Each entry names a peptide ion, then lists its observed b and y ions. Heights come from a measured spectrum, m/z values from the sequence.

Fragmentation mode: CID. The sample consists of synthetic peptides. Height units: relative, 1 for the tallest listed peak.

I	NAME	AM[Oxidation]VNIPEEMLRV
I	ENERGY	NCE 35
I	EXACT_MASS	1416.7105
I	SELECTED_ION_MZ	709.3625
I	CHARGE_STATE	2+
- 873.450[1.00] [y7]
- 545.275[0.59] [b5]
- 650.823[0.29] [b11^2]
- 432.191[0.12] [b4]
- 1100.577[0.11] [y9]
- 1199.645[0.10] [y10]
- 274.187[0.08] [y2]
- 986.534[0.07] [y8]
- 518.312[0.06] [y4]
- 318.148[0.05] [b3]
- 1144.538[0.05] [b10]
- 387.271[0.04] [y3]
- 642.328[0.04] [b6]
- 673.844[0.04] [y11^2]
- 219.080[0.03] [b2]
- 647.354[0.03] [y5]
- 600.326[0.02] [y10^2]
- 900.413[0.02] [b8]
- 1031.454[0.02] [b9]

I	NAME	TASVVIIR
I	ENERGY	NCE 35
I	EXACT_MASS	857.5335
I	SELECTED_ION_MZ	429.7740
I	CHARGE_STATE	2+
- 686.456[1.00] [y6]
- 500.355[0.54] [y4]
- 173.092[0.32] [b2]
- 401.287[0.29] [y3]
- 599.424[0.14] [y5]
- 288.203[0.10] [y2]
- 343.732[0.10] [y6^2]
- 359.193[0.09] [b4]
- 458.261[0.09] [b5]
- 260.124[0.06] [b3]
- 175.119[0.05] [y1]
- 571.345[0.04] [b6]
- 684.429[0.03] [b7]
- 757.493[0.01] [y7]

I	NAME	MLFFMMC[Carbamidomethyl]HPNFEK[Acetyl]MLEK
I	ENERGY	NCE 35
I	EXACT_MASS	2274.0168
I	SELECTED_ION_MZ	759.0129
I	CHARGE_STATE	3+
- 1015.953[1.00] [y15^2]
- 942.419[0.45] [y14^2]
- 868.885[0.25] [y13^2]
- 943.900[0.15] [b14^2]
- 803.365[0.12] [y12^2]
- 737.844[0.07] [y11^2]
- 392.200[0.06] [b3]
- 670.309[0.06] [b5]
- 1072.495[0.06] [y16^2]
- 245.132[0.05] [b2]
- 657.829[0.04] [y10^2]
- 589.300[0.03] [y9^2]
- 728.805[0.03] [b11^2]
- 539.269[0.02] [b4]
- 801.350[0.02] [b6]
- 961.380[0.01] [b7]
- 1064.963[0.01] [b16^2]
- 1080.539[0.01] [y8]
- 1098.439[0.01] [b8]

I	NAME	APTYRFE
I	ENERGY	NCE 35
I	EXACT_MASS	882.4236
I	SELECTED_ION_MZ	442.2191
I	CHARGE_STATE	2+
- 406.701[1.00] [y6^2]
- 433.208[0.63] [b4]
- 715.341[0.37] [y5]
- 358.174[0.23] [y5^2]
- 614.293[0.18] [y4]
- 169.097[0.11] [b2]
- 451.230[0.08] [y3]
- 270.145[0.03] [b3]
- 295.129[0.03] [y2]
- 589.309[0.03] [b5]
- 736.378[0.03] [b6]
- 148.060[0.02] [y1]
- 307.650[0.02] [y4^2]
- 368.692[0.02] [b6^2]
- 812.394[0.02] [y6]

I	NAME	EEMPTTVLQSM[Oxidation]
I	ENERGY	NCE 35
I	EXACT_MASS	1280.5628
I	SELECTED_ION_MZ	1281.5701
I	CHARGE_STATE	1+
- 892.444[1.00] [y8]
- 1029.492[0.49] [b9]
- 1116.524[0.45] [b10]
- 1023.485[0.43] [y9]
- 494.228[0.41] [y4]
- 788.349[0.39] [b7]
- 901.434[0.36] [b8]
- 694.344[0.14] [y6]
- 593.296[0.11] [y5]
- 381.144[0.06] [y3]
- 689.281[0.03] [b6]
- 390.133[0.01] [b3]